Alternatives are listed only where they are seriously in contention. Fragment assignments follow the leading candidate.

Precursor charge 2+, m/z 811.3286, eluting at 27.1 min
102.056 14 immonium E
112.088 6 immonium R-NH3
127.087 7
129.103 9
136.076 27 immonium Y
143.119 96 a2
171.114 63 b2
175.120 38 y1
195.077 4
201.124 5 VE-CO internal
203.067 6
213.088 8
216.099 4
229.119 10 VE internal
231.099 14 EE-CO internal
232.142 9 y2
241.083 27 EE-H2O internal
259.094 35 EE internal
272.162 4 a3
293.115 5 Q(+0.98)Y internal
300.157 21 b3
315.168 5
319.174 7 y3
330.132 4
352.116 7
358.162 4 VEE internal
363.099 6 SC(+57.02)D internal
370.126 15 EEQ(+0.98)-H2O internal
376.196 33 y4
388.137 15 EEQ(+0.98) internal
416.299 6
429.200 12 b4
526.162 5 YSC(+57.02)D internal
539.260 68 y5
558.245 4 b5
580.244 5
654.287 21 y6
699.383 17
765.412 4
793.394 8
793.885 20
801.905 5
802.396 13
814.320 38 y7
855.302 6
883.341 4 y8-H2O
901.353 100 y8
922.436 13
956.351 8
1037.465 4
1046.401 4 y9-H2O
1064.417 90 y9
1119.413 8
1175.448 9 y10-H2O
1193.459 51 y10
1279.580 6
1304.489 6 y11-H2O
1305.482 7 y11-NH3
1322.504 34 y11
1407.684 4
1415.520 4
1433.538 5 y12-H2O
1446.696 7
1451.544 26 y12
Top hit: AVEEQ(+0.98)YSC(+57.02)DYGSGR
Estimated probability: 0.99
Molecular formula: C66H96N18O28S; Calculated monoisotopic mass: 1620.6362 Da; Matched intensity: 83%; Bond coverage: 12 of 13; From protein: Solute carrier family 25 member 3 (SLC25A3, Q00325); Neutral mass: 1620.643 Da

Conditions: This one is from Homo sapiens. The sample: clinical group: histologically normal; time: adult; material: heart; extract: basic reversed-phase peptide fractionation; method: basic reversed-phase fractionation, LTQ Orbitrap Velos; fraction: 18. Spectra were acquired by HCD fragmentation.